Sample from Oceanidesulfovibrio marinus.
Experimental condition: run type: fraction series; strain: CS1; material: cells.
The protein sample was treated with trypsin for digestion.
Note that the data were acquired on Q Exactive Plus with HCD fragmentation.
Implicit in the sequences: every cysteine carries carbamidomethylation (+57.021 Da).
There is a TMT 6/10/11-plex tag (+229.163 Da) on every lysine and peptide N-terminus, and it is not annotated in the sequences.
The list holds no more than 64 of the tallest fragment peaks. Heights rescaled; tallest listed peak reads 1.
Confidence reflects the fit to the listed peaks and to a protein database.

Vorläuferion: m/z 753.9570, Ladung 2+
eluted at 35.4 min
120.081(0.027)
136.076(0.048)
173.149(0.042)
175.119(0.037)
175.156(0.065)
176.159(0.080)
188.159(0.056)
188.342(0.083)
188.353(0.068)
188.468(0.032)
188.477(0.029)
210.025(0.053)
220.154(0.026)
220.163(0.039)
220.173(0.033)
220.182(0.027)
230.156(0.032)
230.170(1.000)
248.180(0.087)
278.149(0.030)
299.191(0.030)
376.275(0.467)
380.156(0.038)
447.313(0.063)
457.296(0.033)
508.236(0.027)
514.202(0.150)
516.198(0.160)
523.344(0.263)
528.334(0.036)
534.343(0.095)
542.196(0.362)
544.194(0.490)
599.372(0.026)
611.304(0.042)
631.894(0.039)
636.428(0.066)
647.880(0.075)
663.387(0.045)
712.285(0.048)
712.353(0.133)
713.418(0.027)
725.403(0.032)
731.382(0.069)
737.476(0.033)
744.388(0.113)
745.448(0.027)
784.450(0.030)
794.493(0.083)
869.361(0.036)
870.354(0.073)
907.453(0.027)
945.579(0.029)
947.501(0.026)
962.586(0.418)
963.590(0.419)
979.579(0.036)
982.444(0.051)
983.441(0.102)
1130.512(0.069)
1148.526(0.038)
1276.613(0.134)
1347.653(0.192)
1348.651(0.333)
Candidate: NLAANAYALK
Estimated confidence: 0.90
PTMs: only the fixed ones | Calculated mass: 1505.8972 Da | Matched intensity: 26% | Bonds covered: 7 of 9 | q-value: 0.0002 | Source protein: HDOD domain-containing protein (DQK91_00545, A0A6P1ZPL7) | Order taken from the database: N1-L2, A8-L9
Explained peaks:
120.081(0.027) unassigned
136.076(0.048) Imm-Y
173.149(0.042) unassigned
175.119(0.037) unassigned
175.156(0.065) unassigned
176.159(0.080) unassigned
188.159(0.056) unassigned
188.342(0.083) unassigned
188.353(0.068) unassigned
188.468(0.032) unassigned
188.477(0.029) unassigned
210.025(0.053) unassigned
220.154(0.026) unassigned
220.163(0.039) unassigned
220.173(0.033) unassigned
220.182(0.027) unassigned
230.156(0.032) unassigned
230.170(1.000) cleaved tag
248.180(0.087) unassigned
278.149(0.030) unassigned
299.191(0.030) unassigned
376.275(0.467) y1
380.156(0.038) unassigned
447.313(0.063) unassigned
457.296(0.033) b2
508.236(0.027) unassigned
514.202(0.150) unassigned
516.198(0.160) unassigned
523.344(0.263) unassigned
528.334(0.036) b3
534.343(0.095) unassigned
542.196(0.362) unassigned
544.194(0.490) unassigned
599.372(0.026) b4
611.304(0.042) unassigned
631.894(0.039) unassigned
636.428(0.066) unassigned
647.880(0.075) unassigned
663.387(0.045) unassigned
712.285(0.048) unassigned
712.353(0.133) unassigned
713.418(0.027) b5
725.403(0.032) unassigned
731.382(0.069) unassigned
737.476(0.033) unassigned
744.388(0.113) unassigned
745.448(0.027) precursor-NH3(2+)
784.450(0.030) b6
794.493(0.083) y5
869.361(0.036) unassigned
870.354(0.073) unassigned
907.453(0.027) unassigned
945.579(0.029) unassigned
947.501(0.026) b7
962.586(0.418) unassigned
963.590(0.419) unassigned
979.579(0.036) y7
982.444(0.051) unassigned
983.441(0.102) unassigned
1130.512(0.069) unassigned
1148.526(0.038) unassigned
1276.613(0.134) unassigned
1347.653(0.192) unassigned
1348.651(0.333) unassigned